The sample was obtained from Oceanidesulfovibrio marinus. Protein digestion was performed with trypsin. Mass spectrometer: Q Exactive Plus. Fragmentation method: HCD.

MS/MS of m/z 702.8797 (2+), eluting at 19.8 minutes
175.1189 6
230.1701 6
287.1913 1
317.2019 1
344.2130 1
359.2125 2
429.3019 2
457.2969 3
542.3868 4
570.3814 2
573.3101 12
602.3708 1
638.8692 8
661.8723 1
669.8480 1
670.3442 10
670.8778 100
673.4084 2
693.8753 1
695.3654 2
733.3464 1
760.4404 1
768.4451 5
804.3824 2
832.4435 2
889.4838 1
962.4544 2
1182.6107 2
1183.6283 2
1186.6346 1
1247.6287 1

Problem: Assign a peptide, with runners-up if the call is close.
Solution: (tmt)-GGIIM(ox)DGGGQVR [99%]

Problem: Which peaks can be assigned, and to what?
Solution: {"p-CH4SO++": 670.8778, "y6+": 573.3101, "y1+": 175.1189, "tag ion": 230.1701, "b6-CH4SO+": 768.4451, "a4+": 542.3868, "b3+": 457.2969, "a3+": 429.3019, "b6+": 832.4435, "b4+": 570.3814, "b2+": 344.2130, "p-H2O++": 693.8753, "b1+": 287.1913}

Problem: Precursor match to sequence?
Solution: Computed m/z 702.8770, giving +3.9 ppm error.

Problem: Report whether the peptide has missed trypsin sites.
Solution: Zero.

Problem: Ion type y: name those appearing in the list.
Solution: y1 and y6.